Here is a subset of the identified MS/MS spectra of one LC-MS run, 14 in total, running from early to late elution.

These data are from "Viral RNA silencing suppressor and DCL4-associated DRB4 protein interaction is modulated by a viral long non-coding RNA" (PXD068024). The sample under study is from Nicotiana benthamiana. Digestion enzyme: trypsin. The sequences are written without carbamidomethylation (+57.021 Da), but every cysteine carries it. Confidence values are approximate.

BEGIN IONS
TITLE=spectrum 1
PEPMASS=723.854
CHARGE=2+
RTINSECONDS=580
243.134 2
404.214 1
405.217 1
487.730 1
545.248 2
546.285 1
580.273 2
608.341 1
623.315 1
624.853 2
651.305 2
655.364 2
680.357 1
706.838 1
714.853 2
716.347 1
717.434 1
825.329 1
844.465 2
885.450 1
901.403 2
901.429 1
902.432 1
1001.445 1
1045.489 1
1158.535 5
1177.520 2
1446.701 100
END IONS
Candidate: LRGEAMQDAADAAK
Assignment confidence: 0.90
PTMs: none
Bond coverage: 4 of 13
Order taken from the database: L1-R2, G3-D8, A12-K14
Annotated peaks: y4 = 404.214, y6 = 546.285, precursor-H2O²⁺ = 714.853, b8 = 901.429, b8 13C = 902.432, b11 = 1158.535, y12 = 1177.520, precursor = 1446.701

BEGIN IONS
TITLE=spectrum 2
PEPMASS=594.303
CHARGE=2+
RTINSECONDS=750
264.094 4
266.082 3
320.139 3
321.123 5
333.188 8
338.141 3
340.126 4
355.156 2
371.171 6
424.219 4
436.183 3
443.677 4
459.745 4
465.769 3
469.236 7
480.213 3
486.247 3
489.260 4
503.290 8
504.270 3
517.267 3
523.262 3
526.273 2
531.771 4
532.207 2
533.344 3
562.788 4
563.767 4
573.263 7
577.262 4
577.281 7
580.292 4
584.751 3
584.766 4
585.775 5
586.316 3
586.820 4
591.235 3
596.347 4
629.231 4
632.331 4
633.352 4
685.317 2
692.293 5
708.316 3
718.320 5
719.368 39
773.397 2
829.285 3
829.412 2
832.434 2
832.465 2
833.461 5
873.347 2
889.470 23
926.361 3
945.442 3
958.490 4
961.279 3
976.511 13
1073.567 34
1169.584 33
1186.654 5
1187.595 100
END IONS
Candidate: NPSGLSEGISAR
Assignment confidence: 0.99
PTMs: none
Bond coverage: 8 of 11
Order taken from the database: G8-I9, S10-R12
Annotated peaks: y3 = 333.188, b4-H2O = 338.141, b5 = 469.236, y5 = 503.290, y6 = 632.331, b7 = 685.317, y7 = 719.368, y8 = 832.465, y9 = 889.470, y10-H2O = 958.490, y10 = 976.511, y11 = 1073.567, precursor = 1187.595

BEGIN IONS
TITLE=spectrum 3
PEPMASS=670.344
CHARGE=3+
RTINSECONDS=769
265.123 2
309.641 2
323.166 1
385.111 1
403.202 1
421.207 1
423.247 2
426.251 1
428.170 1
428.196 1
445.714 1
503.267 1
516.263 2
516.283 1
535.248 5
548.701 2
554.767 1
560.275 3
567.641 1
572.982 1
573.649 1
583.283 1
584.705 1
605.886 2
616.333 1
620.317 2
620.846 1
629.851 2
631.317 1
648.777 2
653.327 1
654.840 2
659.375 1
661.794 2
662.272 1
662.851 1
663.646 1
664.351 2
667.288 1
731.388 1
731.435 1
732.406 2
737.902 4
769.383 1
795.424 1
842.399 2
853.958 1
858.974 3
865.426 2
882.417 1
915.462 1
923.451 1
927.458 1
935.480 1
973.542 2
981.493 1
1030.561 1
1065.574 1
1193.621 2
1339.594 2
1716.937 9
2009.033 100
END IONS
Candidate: YEKNPALYGELSKGQSPK
Assignment confidence: 0.90
PTMs: none
Bond coverage: 8 of 17
Order taken from the database: Y1-E2, P5-L7, L11-K13, G14-K18
Annotated peaks: a2 = 265.123, b3-H2O = 403.202, b3 = 421.207, y5 = 516.283, b4 = 535.248, y16³⁺ = 572.982, b10²⁺ = 583.283, b11-NH3²⁺ = 631.317, precursor-H2O³⁺ = 664.351, y14²⁺ = 737.902, y16²⁺ = 858.974, b17-NH3²⁺ = 923.451, y9 = 973.542, y10 = 1030.561, y11 = 1193.621, y16 = 1716.937, precursor = 2009.033

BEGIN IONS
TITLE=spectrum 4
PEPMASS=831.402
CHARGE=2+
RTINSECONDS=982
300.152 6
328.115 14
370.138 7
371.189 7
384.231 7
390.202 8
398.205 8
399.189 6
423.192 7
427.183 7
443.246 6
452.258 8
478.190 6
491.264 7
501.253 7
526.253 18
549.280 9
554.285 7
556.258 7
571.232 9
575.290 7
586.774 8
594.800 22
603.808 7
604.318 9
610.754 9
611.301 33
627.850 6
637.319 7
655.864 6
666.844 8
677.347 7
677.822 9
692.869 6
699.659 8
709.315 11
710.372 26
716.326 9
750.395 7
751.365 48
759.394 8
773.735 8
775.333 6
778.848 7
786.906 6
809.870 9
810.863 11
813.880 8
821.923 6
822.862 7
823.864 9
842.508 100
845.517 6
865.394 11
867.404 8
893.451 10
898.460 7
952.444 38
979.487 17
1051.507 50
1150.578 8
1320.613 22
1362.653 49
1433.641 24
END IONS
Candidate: LADPDVVSNPSEYQK
Assignment confidence: 0.90
PTMs: none
Bond coverage: 6 of 14
Order taken from the database: L1-D3, P4-D5, P10-K15
Annotated peaks: b3 = 300.152, DPD internal = 328.115, VSNP internal = 398.205, DPDV internal = 427.183, y9²⁺ = 526.253, b6 = 611.301, b7 = 710.372, y6 = 751.365, y7 = 865.394, b9-H2O = 893.451, y8 = 952.444, y9 = 1051.507, y10 = 1150.578, y12 = 1362.653

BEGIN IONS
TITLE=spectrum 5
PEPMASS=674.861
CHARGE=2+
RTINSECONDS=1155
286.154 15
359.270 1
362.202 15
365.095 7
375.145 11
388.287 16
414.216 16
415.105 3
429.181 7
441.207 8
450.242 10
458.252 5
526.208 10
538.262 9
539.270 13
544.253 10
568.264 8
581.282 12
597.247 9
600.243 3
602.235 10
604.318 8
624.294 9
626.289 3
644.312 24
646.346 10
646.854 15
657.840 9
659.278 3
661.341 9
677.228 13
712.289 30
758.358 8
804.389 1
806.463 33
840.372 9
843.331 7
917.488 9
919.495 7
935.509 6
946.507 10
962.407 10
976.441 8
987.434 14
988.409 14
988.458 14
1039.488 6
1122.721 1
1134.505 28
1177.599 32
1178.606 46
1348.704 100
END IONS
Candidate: GLGWETTTDKLK
Assignment confidence: 0.99
PTMs: none
Bond coverage: 6 of 11
Order taken from the database: G3-W4, T7-D9, K10-K12
Annotated peaks: y3 = 388.287, b4 = 414.216, y10-NH3²⁺ = 581.282, b6-H2O = 626.289, b6 = 644.312, y11²⁺ = 646.346, y7 = 806.463, y8-H2O = 917.488, y8 = 935.509, y10 = 1178.606, precursor = 1348.704

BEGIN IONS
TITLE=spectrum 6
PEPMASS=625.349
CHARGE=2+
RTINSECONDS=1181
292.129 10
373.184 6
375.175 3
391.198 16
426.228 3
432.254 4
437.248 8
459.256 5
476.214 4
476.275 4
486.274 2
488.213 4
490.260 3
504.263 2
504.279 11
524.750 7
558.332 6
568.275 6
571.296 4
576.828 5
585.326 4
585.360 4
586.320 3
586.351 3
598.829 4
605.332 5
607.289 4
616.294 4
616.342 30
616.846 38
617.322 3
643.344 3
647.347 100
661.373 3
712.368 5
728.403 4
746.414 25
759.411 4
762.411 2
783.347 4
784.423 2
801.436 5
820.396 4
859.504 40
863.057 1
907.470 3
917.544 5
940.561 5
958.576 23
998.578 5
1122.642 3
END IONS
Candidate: QYVLVGSAGTVR
Assignment confidence: 0.90
PTMs: none
Bond coverage: 5 of 11
Protein match: Translocase of chloroplast 159, chloroplastic-like (LOC107803552, A0A1S4B1W5)
Order taken from the database: Q1-Y2, G6-A8, G9-R12
Annotated peaks: b2 = 292.129, b3-H2O = 373.184, b3 = 391.198, y4 = 432.254, b4-H2O = 486.274, b4 = 504.279, b5-NH3 = 586.320, precursor-H2O²⁺ = 616.342, precursor-NH3²⁺ = 616.846, b6-NH3 = 643.344, y7 = 647.347, y8-H2O = 728.403, y8 = 746.414, y9 = 859.504, y10-H2O = 940.561, y10 = 958.576

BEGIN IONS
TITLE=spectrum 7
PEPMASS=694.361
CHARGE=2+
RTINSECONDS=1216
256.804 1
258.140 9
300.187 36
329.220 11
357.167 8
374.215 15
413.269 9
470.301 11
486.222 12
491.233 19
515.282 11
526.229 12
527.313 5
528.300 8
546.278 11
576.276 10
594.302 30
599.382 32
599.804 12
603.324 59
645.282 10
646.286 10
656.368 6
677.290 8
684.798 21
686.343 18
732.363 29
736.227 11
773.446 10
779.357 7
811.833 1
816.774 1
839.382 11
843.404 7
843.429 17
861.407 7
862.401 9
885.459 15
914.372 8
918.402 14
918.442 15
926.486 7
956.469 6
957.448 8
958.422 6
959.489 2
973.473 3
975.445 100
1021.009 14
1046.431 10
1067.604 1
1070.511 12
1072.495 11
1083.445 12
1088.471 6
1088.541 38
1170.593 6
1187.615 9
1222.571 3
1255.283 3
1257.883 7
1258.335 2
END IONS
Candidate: SLVLGGEEGNSIGR
Assignment confidence: 0.99
PTMs: none
Bond coverage: 8 of 13
Order taken from the database: S1-L2, G9-N10, S11-R14
Annotated peaks: b3 = 300.187, b4 = 413.269, b5 = 470.301, b6 = 527.313, y12²⁺ = 594.302, y6 = 603.324, b7 = 656.368, y7 = 732.363, y8-H2O = 843.404, y8 = 861.407, y9 = 918.442, b10 = 956.469, y10-H2O = 957.448, y10-NH3 = 958.422, y10 = 975.445, y11-H2O = 1070.511, y11 = 1088.541, y12-NH3 = 1170.593, y12 = 1187.615

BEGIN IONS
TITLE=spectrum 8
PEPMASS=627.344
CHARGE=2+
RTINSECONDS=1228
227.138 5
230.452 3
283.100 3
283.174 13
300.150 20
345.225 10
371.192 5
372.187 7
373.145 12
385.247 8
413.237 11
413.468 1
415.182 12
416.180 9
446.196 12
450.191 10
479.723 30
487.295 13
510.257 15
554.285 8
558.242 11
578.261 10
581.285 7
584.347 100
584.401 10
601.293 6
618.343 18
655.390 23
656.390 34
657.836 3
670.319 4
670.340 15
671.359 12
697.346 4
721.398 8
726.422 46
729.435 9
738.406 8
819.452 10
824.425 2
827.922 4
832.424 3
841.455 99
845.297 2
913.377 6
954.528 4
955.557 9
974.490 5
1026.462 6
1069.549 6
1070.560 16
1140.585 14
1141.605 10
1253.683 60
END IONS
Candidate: LADLDAAPAAVAR
Assignment confidence: 0.99
PTMs: none
Bond coverage: 9 of 12
Order taken from the database: V11-R13
Annotated peaks: b3 = 300.150, y3 = 345.225, LDAA internal = 371.192, b4 = 413.237, ADLD internal = 415.182, y5 = 487.295, b5-H2O = 510.257, b6-H2O = 581.285, y6 = 584.347, precursor-H2O²⁺ = 618.343, y7 = 655.390, b7 = 670.340, y8 = 726.422, y9-NH3 = 824.425, y9 = 841.455, y10 = 954.528, y11 = 1069.549, y12 = 1140.585, precursor = 1253.683

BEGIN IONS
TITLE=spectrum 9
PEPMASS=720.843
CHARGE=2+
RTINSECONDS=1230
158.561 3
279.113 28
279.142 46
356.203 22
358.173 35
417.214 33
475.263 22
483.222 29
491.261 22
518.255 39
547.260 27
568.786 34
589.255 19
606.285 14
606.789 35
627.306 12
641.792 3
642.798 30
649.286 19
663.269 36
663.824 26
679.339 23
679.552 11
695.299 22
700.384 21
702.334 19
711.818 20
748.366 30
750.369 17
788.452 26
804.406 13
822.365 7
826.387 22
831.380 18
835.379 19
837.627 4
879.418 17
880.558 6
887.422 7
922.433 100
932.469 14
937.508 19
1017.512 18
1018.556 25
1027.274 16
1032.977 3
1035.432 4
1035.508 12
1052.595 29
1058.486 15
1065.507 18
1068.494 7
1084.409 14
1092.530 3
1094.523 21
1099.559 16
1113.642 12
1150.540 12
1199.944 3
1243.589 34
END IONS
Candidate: NAYGLSSVAGNMEK
Assignment confidence: 0.99
PTMs: none
Bond coverage: 7 of 13
Order taken from the database: A2-Y3, A9-K14
Annotated peaks: y10²⁺ = 518.255, b6-NH3 = 589.255, b6 = 606.285, y6 = 649.286, y13²⁺ = 663.824, y7 = 748.366, y8 = 835.379, y9 = 922.433, y10-H2O = 1017.512, y10 = 1035.508, y11 = 1092.530

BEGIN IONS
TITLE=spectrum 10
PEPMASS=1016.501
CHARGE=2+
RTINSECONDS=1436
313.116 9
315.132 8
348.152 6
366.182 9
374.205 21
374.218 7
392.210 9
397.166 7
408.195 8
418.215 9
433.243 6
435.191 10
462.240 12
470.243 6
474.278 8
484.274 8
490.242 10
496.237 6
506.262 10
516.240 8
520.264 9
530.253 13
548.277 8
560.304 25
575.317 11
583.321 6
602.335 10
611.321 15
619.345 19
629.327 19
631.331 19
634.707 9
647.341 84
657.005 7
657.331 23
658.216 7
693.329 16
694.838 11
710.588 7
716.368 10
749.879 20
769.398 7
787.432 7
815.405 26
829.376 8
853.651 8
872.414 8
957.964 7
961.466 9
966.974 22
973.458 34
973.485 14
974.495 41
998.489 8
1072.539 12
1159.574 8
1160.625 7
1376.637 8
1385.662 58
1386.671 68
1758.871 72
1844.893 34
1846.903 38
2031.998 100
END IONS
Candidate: VSSPYLPESVTGGTPAANER
Assignment confidence: 0.99
PTMs: none
Bond coverage: 10 of 19
Order taken from the database: P4-Y5, P7-E8, G13-T14, P15-R20
Annotated peaks: ANE internal = 315.132, PYL internal = 374.205, SSPY internal = 435.191, b5-H2O = 516.240, a6 = 619.345, b6-H2O = 629.327, b6 = 647.341, y6 = 657.331, y14²⁺ = 693.329, y15²⁺ = 749.879, y8 = 815.405, y9 = 872.414, y19-H2O²⁺ = 957.964, y19²⁺ = 966.974, y10 = 973.458, y11 = 1072.539, y12 = 1159.574, y14 = 1385.662, y14 13C = 1386.671, y17 = 1758.871, precursor = 2031.998

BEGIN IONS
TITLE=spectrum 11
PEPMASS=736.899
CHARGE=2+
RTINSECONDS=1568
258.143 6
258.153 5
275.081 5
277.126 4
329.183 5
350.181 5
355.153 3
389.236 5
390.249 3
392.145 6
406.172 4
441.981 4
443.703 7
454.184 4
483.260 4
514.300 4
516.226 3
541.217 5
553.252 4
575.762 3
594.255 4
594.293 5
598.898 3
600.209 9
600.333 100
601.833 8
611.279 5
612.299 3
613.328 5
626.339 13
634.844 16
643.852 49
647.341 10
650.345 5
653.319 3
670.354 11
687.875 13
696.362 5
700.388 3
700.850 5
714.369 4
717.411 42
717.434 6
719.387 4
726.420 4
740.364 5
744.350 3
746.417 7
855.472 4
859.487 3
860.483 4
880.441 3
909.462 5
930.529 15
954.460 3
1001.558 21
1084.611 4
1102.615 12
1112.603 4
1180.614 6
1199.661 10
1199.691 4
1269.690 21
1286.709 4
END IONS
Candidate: VSSPTANVSQILEK
Assignment confidence: 0.99
PTMs: none
Bond coverage: 7 of 13
Protein match: RNA helicase (LOC107770906, A0A1S3Y0W2)
Order taken from the database: V1-S2, N7-V8, S9-I11, L12-K14
Annotated peaks: y2-H2O = 258.143, SQI internal = 329.183, y3 = 389.236, y11²⁺ = 600.333, y12-H2O²⁺ = 634.844, y12²⁺ = 643.852, y6-NH3 = 700.388, y6 = 717.411, y8 = 930.529, b10-NH3 = 954.460, y9 = 1001.558, y10-H2O = 1084.611, y10 = 1102.615, b12-NH3 = 1180.614, y11 = 1199.661, y12-NH3 = 1269.690, y12 = 1286.709

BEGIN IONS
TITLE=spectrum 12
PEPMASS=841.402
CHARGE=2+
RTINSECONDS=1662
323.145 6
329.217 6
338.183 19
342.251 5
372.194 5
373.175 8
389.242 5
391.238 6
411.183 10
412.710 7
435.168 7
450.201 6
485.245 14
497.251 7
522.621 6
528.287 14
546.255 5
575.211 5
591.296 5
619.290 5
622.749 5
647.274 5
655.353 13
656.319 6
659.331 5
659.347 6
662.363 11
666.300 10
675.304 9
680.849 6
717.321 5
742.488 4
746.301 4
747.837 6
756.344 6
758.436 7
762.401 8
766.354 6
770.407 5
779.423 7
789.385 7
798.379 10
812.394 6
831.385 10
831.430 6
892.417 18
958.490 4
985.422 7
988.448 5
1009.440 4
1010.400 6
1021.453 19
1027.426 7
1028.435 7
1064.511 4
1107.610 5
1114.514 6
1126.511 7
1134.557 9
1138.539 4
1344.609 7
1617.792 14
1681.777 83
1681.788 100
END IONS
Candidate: SHIFAVNM(+15.99)FDDIEK
Assignment confidence: 0.99
PTMs: oxidation on M8
Bond coverage: 7 of 13
Order taken from the database: S1-I3, N7-M8, I12-K14
Annotated peaks: b3 = 338.183, y3 = 389.242, b8-NH3²⁺ = 450.201, b4 = 485.245, y5 = 619.290, b11²⁺ = 647.274, b6 = 655.353, y6 = 766.354, y8-H2O = 1009.440, y8-NH3 = 1010.400, y8 = 1027.426, y8 13C = 1028.435, y9 = 1126.511, y11 = 1344.609, precursor = 1681.777

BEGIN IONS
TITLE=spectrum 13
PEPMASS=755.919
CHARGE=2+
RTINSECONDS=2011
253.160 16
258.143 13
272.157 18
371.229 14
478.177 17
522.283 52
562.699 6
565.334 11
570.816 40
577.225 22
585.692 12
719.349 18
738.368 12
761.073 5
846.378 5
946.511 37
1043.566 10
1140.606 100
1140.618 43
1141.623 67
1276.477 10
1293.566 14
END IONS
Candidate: VSALPPPLQAGAFSR
Assignment confidence: 0.90
PTMs: none
Bond coverage: 4 of 14
Order taken from the database: V1-A3, P7-R15
Annotated peaks: b3 = 258.143, b4 = 371.229, y10²⁺ = 522.283, b6 = 565.334, y11²⁺ = 570.816, y7-NH3 = 719.349, y9 = 946.511, y10 = 1043.566, y11 = 1140.618

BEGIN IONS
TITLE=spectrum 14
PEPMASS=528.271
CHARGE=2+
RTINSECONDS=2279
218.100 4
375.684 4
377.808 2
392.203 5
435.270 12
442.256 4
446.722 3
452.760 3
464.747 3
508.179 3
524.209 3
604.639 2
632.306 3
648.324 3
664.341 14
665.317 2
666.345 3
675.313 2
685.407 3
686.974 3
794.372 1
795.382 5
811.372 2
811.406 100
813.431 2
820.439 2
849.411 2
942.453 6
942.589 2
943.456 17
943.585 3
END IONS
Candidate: LMFNDFIR
Assignment confidence: 0.99
PTMs: none
Bond coverage: 4 of 7
Order taken from the database: N4-D5, F6-R8
Annotated peaks: b3 = 392.203, y3 = 435.270, y5 = 664.341, y6-NH3 = 794.372, y6 = 811.406, y7 = 942.453